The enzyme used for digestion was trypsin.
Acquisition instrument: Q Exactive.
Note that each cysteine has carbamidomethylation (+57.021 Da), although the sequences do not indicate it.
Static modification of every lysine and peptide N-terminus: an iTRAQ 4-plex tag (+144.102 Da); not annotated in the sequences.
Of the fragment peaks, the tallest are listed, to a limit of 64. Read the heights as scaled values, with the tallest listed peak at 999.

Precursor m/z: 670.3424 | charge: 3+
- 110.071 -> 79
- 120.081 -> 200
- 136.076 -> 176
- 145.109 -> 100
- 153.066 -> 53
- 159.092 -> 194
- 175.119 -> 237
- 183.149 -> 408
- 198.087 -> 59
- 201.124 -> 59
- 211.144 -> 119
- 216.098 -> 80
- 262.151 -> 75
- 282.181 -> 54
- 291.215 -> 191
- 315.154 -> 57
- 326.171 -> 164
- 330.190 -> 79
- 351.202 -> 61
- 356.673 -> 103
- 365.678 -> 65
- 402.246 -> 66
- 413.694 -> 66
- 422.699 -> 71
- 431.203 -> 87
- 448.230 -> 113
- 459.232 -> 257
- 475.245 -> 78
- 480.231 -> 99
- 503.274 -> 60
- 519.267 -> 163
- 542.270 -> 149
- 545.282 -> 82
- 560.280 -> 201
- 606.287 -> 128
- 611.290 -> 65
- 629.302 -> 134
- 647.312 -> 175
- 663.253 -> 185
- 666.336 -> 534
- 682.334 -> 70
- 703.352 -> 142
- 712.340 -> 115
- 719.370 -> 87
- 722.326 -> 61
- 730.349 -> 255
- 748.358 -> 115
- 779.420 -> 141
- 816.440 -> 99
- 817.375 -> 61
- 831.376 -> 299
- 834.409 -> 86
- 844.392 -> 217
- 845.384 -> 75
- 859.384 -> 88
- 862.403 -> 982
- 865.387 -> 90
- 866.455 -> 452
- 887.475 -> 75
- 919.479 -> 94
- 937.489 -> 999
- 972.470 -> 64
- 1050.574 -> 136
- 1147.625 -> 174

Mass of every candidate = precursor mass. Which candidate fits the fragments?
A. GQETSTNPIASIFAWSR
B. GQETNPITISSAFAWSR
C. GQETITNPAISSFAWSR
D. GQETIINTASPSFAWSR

A
Matched b and y ion counts: 16 for A, 8 for B, 8 for C and 8 for D.

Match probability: 99%
Peak identities: 175.119: y1, 262.151: y2, 448.230: y3, 519.267: y4, 666.336: y5, 779.420: y6, 866.455: y7, 937.489: y8, 1050.574: y9, 1147.625: y10, 330.190: b2, 459.232: b3, 560.280: b4, 647.312: b5, 748.358: b6, 862.403: b7, 431.203: y3-NH3, 919.479: y8-H2O, 542.270: b4-H2O, 629.302: b5-H2O, 730.349: b6-H2O, 844.392: b7-H2O, 845.384: b7-NH3, 834.409: a7, 183.149: PI-CO internal, 198.087: TN-H2O internal, 201.124: SI internal, 211.144: PI internal, 216.098: TN internal, 282.181: PIA internal, 120.081: imm. F, 159.092: imm. W, 145.109: cleaved tag